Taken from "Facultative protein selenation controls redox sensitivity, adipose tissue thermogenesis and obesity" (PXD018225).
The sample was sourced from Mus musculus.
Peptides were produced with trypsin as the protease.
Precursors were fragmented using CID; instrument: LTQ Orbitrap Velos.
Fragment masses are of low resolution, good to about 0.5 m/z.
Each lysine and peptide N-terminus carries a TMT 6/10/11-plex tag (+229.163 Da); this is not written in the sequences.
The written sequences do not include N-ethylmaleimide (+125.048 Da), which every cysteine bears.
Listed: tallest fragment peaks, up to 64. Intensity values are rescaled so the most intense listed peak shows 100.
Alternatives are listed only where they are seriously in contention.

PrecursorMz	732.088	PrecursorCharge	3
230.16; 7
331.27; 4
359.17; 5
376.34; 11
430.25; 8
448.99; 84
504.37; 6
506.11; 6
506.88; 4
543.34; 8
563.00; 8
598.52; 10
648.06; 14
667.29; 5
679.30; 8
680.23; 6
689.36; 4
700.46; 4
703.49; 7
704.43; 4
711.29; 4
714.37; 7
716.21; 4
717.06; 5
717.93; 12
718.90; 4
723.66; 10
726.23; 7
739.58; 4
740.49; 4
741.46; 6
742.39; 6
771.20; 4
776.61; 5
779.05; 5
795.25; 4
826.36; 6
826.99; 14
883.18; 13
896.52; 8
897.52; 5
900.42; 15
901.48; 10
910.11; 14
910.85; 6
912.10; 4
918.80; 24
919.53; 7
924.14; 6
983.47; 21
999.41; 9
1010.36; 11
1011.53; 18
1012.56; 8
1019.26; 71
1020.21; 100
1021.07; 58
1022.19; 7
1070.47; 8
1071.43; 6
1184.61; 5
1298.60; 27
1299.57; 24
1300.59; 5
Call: EAICEVALDYKK
How sure: very high
Molecular formula: C91[13C]12H167N18[15N]3O28S | Stretches of unproven order: Y10-K11
Identified fragments: 331.27 (a1); 376.34 (y1); 430.25 (b2); 448.99 (y3^2); 543.34 (b3); 563.00 (y5^2); 598.52 (y6^2); 648.06 (y7^2); 771.20 (b4); 826.36 (y9^2); 883.18 (y10^2); 896.52 (y3); 897.52 (y3 isotope); 900.42 (b5); 901.48 (b5 isotope); 910.11 (b11^2); 918.80 (y11^2); 999.41 (b6); 1011.53 (y4); 1012.56 (y4 isotope); 1070.47 (b7); 1071.43 (b7 isotope); 1298.60 (b9); 1299.57 (b9 isotope)